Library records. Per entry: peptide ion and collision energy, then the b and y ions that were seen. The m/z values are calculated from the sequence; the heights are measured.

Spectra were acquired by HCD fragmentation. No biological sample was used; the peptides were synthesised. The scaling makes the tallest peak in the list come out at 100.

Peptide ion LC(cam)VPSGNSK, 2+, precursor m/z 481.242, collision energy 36
147.113	7 (y1)
234.145	7 (y2)
274.122	59 (b2)
295.151	3 (y6++)
348.188	7 (y3)
373.190	2 (b3)
405.209	15 (y4)
492.241	20 (y5)
589.294	100 (y6)
688.362	28 (y7)
848.393	4 (y8)

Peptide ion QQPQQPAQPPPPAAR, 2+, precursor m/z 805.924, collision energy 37
175.119	5 (y1)
246.156	1 (y2)
257.124	12 (b2)
353.206	5 (y7++)
354.177	49 (b3)
414.246	3 (y4)
482.236	5 (b4)
511.299	10 (y5)
608.352	15 (y6)
610.294	1 (b5)
677.865	1 (y13++)
705.404	100 (y7)
833.463	8 (y8)
904.500	6 (y9)
1001.553	95 (y10)
1129.611	9 (y11)
1257.670	2 (y12)
1354.723	37 (y13)

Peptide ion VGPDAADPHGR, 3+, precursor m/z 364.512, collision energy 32
157.097	6 (b2)
175.119	6 (y1)
185.103	23 (y3++)
232.140	23 (y2)
233.630	63 (y4++)
291.143	2 (y5++)
326.662	3 (y6++)
362.180	2 (y7++)
369.199	40 (y3)
419.694	3 (y8++)
440.214	1 (b5)
466.252	100 (y4)
468.220	1 (y9++)
496.731	1 (y10++)
511.251	1 (b6)
581.279	8 (y5)
652.316	10 (y6)
723.353	9 (y7)
838.380	11 (y8)

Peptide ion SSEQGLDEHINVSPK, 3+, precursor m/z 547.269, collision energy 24
147.113	1 (y1)
175.071	26 (b2)
244.166	7 (y2)
304.114	5 (b3)
331.198	5 (y3)
397.730	2 (y7++)
430.266	1 (y4)
432.173	6 (b4)
462.251	12 (y8++)
489.194	1 (b5)
519.764	25 (y9++)
544.309	5 (y5)
576.306	10 (y10++)
602.278	1 (b6)
604.817	100 (y11++)
655.305	1 (b12++)
657.393	4 (y6)
668.846	43 (y12++)
698.821	1 (b13++)
717.305	1 (b7)
733.368	58 (y13++)
776.884	13 (y14++)
794.452	2 (y7)
923.495	1 (y8)
1038.521	2 (y9)
1151.605	1 (y10)
1208.627	1 (y11)

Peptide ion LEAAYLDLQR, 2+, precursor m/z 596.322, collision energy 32
175.119	10 (y1)
243.134	79 (b2)
303.178	5 (y2)
314.171	37 (b3)
322.690	1 (y5++)
385.208	7 (b4)
404.222	3 (y6++)
416.262	29 (y3)
439.740	1 (y7++)
475.259	1 (y8++)
531.289	32 (y4)
548.271	2 (b5)
644.373	46 (y5)
661.356	1 (b6)
776.383	1 (b7)
807.436	61 (y6)
878.473	43 (y7)
949.510	100 (y8)
1078.553	14 (y9)

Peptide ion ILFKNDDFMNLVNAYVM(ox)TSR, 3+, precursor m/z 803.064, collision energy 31
175.119	6 (y1)
227.175	29 (b2)
262.151	5 (y2)
363.199	9 (y3)
374.244	3 (b3)
386.687	1 (y6++)
423.721	1 (b7++)
479.227	1 (y8++)
497.256	5 (b8++)
502.339	1 (b4)
510.234	18 (y4)
562.776	6 (b9++)
609.302	30 (y5)
616.382	3 (b5)
619.797	33 (b10++)
676.339	24 (b11++)
731.409	3 (b6)
772.366	41 (y6)
818.414	9 (b14++)
843.403	30 (y7)
846.436	13 (b7)
957.446	100 (y8)
993.504	43 (b8)
1056.514	32 (y9)
1124.544	19 (b9)
1169.598	4 (y10)
1238.587	26 (b10)
1283.641	5 (y11)
1351.672	5 (b11)

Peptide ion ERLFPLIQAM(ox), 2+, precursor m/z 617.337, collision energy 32
166.053	97 (y1)
237.090	100 (y2)
286.151	5 (b2)
322.182	12 (b5++)
365.149	18 (y3)
378.724	4 (b6++)
399.235	7 (b3)
435.266	9 (b7++)
478.233	6 (y4)
499.295	6 (b8++)
534.814	5 (b9++)
546.303	50 (b4)
591.317	1 (y5)
643.356	3 (b5)
688.370	14 (y6)
756.440	84 (b6)
835.438	1 (y7)
869.524	85 (b7)
997.583	68 (b8)
1068.620	24 (b9)

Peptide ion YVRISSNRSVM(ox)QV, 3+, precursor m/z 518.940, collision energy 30
118.086	7 (y1)
246.145	3 (y2)
263.139	1 (b2)
310.182	1 (b5++)
393.180	2 (y3)
419.240	1 (b3)
488.770	4 (b8++)
532.286	8 (b9++)
581.820	53 (b10++)
619.356	1 (b5)
646.841	4 (y11++)
655.338	100 (b11++)
696.375	1 (y12++)
719.367	41 (b12++)

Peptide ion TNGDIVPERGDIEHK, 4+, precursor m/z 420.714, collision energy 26
147.113	9 (y1)
207.111	1 (y3++)
216.098	5 (b2)
263.653	1 (y4++)
273.119	1 (b3)
284.172	7 (y2)
360.853	9 (y9+++)
388.146	14 (b4)
413.214	1 (y3)
492.249	1 (y8++)
501.230	11 (b5)
526.298	2 (y4)
540.775	100 (y9++)
590.309	8 (y10++)
646.852	3 (y11++)